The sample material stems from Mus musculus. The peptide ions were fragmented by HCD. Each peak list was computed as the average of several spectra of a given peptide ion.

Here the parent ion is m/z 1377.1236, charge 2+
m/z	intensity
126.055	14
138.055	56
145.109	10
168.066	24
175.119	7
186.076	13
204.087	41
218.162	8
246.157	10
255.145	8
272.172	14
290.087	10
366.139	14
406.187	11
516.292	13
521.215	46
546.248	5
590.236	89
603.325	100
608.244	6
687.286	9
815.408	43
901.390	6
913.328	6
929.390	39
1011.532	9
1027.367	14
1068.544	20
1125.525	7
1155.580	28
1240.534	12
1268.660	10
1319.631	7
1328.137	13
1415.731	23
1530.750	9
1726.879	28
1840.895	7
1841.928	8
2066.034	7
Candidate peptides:
  (itraq4)-TC(cam)DS(ph)PQNPVDFISGPVPDSPFPR (confidence 99%)
Molecular formula: C115[13C]3H178N30[15N]O41PS
Share of listed intensity explained: 73%
Explained peaks: tag ion = 145.109; y1 = 175.119; a1 = 218.162; b1 = 246.157; y2-NH3 = 255.145; y2 = 272.172; b2 = 406.187; y4 = 516.292; b3 = 521.215; b4-H3PO4 = 590.236; y5 = 603.325; b5-H3PO4 = 687.286; y7 = 815.408; b6 = 913.328; b7-H3PO4 = 929.390; y9 = 1011.532; b7 = 1027.367; y10 = 1068.544; y11 = 1155.580; b10-H3PO4 = 1240.534; y12 = 1268.660; p-H3PO4++ = 1328.137; y13 = 1415.731; y14 = 1530.750; y16 = 1726.879; y19 = 2066.034